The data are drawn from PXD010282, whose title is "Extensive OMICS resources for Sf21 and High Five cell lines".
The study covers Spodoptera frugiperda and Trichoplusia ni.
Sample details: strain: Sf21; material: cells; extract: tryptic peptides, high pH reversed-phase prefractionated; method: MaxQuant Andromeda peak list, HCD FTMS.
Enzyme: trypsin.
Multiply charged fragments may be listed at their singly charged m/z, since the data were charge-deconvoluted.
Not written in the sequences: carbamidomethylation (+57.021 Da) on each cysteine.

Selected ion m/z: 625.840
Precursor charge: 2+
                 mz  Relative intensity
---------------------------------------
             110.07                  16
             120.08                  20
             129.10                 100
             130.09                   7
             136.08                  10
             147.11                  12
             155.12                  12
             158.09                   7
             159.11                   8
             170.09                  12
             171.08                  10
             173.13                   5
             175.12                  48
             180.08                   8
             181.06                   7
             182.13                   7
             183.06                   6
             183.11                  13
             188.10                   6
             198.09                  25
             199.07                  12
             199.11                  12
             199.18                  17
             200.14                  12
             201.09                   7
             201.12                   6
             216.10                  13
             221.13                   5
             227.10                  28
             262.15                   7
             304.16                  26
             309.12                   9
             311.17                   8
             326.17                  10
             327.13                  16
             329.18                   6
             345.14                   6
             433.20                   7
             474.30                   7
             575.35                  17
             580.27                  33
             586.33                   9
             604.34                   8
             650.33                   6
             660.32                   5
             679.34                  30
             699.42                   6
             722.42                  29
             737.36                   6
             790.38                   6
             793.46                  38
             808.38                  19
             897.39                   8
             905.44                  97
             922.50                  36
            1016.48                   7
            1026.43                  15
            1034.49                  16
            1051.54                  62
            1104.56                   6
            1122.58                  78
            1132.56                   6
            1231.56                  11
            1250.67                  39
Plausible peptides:
1. KAEEAFTLVSR - 99%
PTMs: none; Chemical formula: C55H91N15O18; Intensity explained: 38%; Cleavages seen: 9 of 10; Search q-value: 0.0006; Neutral mass: 1249.665 Da
Matched peaks: 120.08 = immonium F, 158.09 = y1-NH3, 175.12 = y1, 182.13 = b2-H2O, 183.11 = b2-NH3, 200.14 = b2, 262.15 = y2, 311.17 = b3-H2O, 329.18 = b3, 474.30 = y4, 575.35 = y5, 722.42 = y6, 793.46 = y7, 922.50 = y8, 1051.54 = y9, 1104.56 = y10-H2O, 1122.58 = y10, 1250.67 = p